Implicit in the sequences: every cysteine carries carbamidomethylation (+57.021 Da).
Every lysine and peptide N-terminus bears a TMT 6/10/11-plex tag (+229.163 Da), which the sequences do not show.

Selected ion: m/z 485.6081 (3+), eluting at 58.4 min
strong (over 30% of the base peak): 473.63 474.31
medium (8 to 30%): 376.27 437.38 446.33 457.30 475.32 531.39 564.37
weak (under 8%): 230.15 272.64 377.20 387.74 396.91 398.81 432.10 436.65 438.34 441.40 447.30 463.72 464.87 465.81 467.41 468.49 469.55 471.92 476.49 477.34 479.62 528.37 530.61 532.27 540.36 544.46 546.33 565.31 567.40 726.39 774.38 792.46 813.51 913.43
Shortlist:
1. TTSEGSVSTK (0.90)
Mods: only the fixed ones
Molecular formula: C55[13C]8H109N13[15N]2O23
Theoretical neutral mass: 1453.8030 Da
Intensity explained: 27%
Backbone bonds with an ion: 4 of 9
Source protein: Raftlin (RFTN1, Q14699)
Precursor neutral mass: 1453.802 Da
Interpreted peaks: [(437.38, "b7-H2O++"), (531.39, "b9-H2O++"), (564.37, "y3"), (446.33, "b7++"), (376.27, "y1"), (477.34, "y2"), (540.36, "b9++"), (565.31, "y3 isotope"), (774.38, "b6-H2O"), (792.46, "b6"), (377.20, "y1 isotope")]

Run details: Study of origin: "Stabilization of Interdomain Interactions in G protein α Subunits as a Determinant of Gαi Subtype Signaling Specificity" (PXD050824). Sample organism: Homo sapiens. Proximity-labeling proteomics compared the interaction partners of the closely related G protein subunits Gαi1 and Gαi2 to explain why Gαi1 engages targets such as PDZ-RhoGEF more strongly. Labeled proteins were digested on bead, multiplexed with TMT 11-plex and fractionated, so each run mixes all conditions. Protein digestion was performed with trypsin. Precursors were fragmented using CID; instrument: Orbitrap Fusion. Low-resolution MS/MS; allow 0.5 m/z on fragment masses.